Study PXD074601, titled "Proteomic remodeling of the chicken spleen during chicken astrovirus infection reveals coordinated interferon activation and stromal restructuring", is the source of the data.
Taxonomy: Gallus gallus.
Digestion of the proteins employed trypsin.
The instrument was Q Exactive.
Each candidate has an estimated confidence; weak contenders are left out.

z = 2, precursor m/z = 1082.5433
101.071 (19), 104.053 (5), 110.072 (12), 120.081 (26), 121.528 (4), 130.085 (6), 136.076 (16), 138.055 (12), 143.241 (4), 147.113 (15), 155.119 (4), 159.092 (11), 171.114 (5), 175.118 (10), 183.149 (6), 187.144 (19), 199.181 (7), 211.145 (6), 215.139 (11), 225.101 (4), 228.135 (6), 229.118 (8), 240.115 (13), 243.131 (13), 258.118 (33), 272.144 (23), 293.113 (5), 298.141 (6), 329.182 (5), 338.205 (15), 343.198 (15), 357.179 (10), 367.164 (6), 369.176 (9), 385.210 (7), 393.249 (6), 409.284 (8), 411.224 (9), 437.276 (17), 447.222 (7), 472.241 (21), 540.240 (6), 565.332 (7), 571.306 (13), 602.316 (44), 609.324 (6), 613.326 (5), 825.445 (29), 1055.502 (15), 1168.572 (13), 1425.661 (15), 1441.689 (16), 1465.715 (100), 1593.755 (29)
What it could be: {"TIQEVQPDVVVVELC[Methylthio]QYR": 0.90}
Formula: C94H154N24O30S2
Calculated mass: 2163.0704 Da
Precursor error: +0.8 ppm
Bonds covered: 7 of 17
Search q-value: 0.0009
Neutral mass: 2163.072 Da
Residues the ladder does not order: T1-I2, P7-V10, V11-Y17
Labelled peaks:
Imm-Q 101.071
Imm-Y 136.076
y1 175.118
a2 187.144
b2 215.139
b3 343.198
internal QEV 357.179
internal PDVV 411.224
b4 472.241
b5 571.306
y8 1055.502
y12 1465.715
y13 1593.755